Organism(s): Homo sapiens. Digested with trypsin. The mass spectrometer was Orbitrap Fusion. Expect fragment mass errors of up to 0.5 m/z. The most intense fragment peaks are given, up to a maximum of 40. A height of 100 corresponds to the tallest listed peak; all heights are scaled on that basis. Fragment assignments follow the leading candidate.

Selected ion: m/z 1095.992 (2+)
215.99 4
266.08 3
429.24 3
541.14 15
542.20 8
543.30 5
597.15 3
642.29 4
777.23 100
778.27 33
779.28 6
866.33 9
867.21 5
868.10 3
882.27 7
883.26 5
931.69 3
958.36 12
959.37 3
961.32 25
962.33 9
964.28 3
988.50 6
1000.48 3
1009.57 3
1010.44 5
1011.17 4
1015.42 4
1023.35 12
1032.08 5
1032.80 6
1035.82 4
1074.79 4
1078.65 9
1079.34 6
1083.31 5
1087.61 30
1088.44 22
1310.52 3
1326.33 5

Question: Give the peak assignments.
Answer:
  215.99 b2+
  266.08 y2-H2O+
  429.24 b4+
  541.14 y4+
  597.15 b6-NH3+
  642.29 y5+
  866.33 y7+
  867.21 y7+ isotope
  882.27 b8+
  883.26 b8+ isotope
  964.28 y8-NH3+
  988.50 y17++
  1010.44 b9+
  1023.35 b18++

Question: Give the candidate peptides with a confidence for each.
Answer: NTNVNAMHQVTDSHTPC[Carbamidomethyl]HK
Confidence: almost certain, 99%
Lower-ranked matches: none

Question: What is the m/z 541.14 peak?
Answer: The peak at m/z 541.14 is the ion y4+, which here means the last 4 residues (PCHK), charge 1+.